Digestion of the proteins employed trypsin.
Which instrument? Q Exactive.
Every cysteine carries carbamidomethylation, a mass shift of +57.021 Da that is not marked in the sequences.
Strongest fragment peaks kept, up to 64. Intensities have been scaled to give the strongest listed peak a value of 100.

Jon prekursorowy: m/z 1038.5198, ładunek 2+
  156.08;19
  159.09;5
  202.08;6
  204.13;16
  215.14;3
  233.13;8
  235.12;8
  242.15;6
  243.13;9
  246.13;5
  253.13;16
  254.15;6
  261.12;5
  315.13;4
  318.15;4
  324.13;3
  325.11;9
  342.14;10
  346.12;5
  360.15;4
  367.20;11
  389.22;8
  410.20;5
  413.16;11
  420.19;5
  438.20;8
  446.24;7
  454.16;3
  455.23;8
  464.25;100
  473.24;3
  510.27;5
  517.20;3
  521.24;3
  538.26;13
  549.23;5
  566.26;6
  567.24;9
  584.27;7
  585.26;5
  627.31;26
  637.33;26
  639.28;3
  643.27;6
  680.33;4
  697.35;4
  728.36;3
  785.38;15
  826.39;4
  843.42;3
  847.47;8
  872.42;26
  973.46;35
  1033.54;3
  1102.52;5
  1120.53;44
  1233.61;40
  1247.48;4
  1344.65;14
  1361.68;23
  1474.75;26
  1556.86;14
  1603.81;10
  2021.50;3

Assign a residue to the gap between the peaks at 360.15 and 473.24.
The spacing of 113.09 matches leucine or isoleucine (L/I), whose residue mass is 113.08.

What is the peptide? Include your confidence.
SNGTLELQLFTSGTYPYGK
Conf.: firm, 99%

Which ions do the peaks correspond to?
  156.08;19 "?"
  159.09;5 "?"
  202.08;6 "b2"
  204.13;16 "y2"
  215.14;3 "int. TL"
  233.13;8 "int. YP-CO"
  235.12;8 "?"
  242.15;6 "int. LQ"
  243.13;9 "int. LE"
  246.13;5 "?"
  253.13;16 "?"
  254.15;6 "?"
  261.12;5 "int. YP"
  315.13;4 "?"
  318.15;4 "int. PYG"
  324.13;3 "?"
  325.11;9 "?"
  342.14;10 "b4-H2O"
  346.12;5 "?"
  360.15;4 "b4"
  367.20;11 "y3"
  389.22;8 "int. QLF"
  410.20;5 "?"
  413.16;11 "?"
  420.19;5 "?"
  438.20;8 "?"
  446.24;7 "y4-H2O"
  454.16;3 "?"
  455.23;8 "b5-H2O"
  464.25;100 "y4"
  473.24;3 "b5"
  510.27;5 "?"
  517.20;3 "?"
  521.24;3 "?"
  538.26;13 "?"
  549.23;5 "?"
  566.26;6 "?"
  567.24;9 "?"
  584.27;7 "b6-H2O"
  585.26;5 "b6-NH3"
  627.31;26 "y5"
  637.33;26 "?"
  639.28;3 "?"
  643.27;6 "?"
  680.33;4 "?"
  697.35;4 "b7-H2O"
  728.36;3 "y6"
  785.38;15 "y7"
  826.39;4 "b8-NH3"
  843.42;3 "b8"
  847.47;8 "?"
  872.42;26 "y8"
  973.46;35 "y9"
  1033.54;3 "?"
  1102.52;5 "y10-H2O"
  1120.53;44 "y10"
  1233.61;40 "y11"
  1247.48;4 "?"
  1344.65;14 "y12-NH3"
  1361.68;23 "y12"
  1474.75;26 "y13"
  1556.86;14 "?"
  1603.81;10 "y14"
  2021.50;3 "?"

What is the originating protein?
Bacterial extracellular solute-binding protein, family 7 (FUT82_13075, A0A0B7GRG4, Treponema phagedenis), residues 63 to 81.

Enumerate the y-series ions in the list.
y2, y3, y4, y5, y6, y7, y8, y9, y10, y11, y12, y13 and y14.